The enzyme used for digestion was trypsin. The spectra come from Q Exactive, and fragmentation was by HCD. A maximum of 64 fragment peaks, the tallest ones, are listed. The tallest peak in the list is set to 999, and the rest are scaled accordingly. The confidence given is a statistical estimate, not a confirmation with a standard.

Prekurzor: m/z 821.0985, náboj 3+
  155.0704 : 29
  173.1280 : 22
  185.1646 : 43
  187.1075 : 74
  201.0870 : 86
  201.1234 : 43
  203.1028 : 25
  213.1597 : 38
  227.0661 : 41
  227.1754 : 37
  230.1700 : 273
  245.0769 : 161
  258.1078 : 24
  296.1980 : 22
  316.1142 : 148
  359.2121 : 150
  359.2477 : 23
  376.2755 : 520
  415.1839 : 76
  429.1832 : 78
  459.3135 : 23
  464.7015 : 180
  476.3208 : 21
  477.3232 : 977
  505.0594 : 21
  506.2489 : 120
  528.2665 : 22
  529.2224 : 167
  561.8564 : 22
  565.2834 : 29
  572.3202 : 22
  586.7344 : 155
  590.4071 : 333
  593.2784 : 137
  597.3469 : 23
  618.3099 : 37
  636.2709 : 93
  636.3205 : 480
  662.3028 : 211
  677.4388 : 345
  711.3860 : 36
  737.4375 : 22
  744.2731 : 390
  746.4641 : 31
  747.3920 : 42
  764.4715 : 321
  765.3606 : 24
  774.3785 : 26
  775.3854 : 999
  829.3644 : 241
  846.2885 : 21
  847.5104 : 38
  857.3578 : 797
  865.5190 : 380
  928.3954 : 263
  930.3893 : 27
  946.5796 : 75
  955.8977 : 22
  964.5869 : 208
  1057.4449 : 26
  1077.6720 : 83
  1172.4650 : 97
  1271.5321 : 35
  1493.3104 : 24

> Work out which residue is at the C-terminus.
Lysine, written K.

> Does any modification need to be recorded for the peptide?
Yes - a TMT 6/10/11-plex tag on the N-terminus, oxidation on M2, trioxidation on C4 and a TMT 6/10/11-plex tag on K18.

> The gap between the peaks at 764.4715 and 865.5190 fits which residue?
The match is threonine (T): gap 101.0475, residue mass 101.0477.

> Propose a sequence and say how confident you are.
[+229.1629]-EM[+15.9949]SC[+47.9847]IAEDVIIVTSSLTK[+229.1629]
Certainty: highly likely

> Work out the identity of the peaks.
376.2755: y1; 477.3232: y2; 590.4071: y3; 677.4388: y4; 764.4715: y5; 865.5190: y6; 964.5869: y7; 1077.6720: y8; 359.2121: b1; 506.2489: b2; 593.2784: b3; 744.2731: b4; 857.3578: b5; 928.3954: b6; 1057.4449: b7; 1172.4650: b8; 1271.5321: b9; 359.2477: y1-NH3; 459.3135: y2-H2O; 746.4641: y5-H2O; 847.5104: y6-H2O; 946.5796: y7-H2O; 565.2834: a3; 829.3644: a5; 173.1280: int(VT-CO); 185.1646: int(VI-CO); 201.0870: int(AE); 201.1234: int(VT); 213.1597: int(VI); 227.0661: int(ED-H2O); 227.1754: int(II); 245.0769: int(ED); 316.1142: int(AED); 415.1839: int(AEDV); 230.1700: intact tag

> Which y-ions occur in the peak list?
y1, y2, y3, y4, y5, y6, y7 and y8.

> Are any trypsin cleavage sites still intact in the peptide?
None present.

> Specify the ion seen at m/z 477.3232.
The m/z 477.3232 peak is y2, meaning the last 2 residues (TK), charge 1+.

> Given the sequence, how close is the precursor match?
Compared with the calculated m/z (821.0988), the error amounts to -0.3 ppm.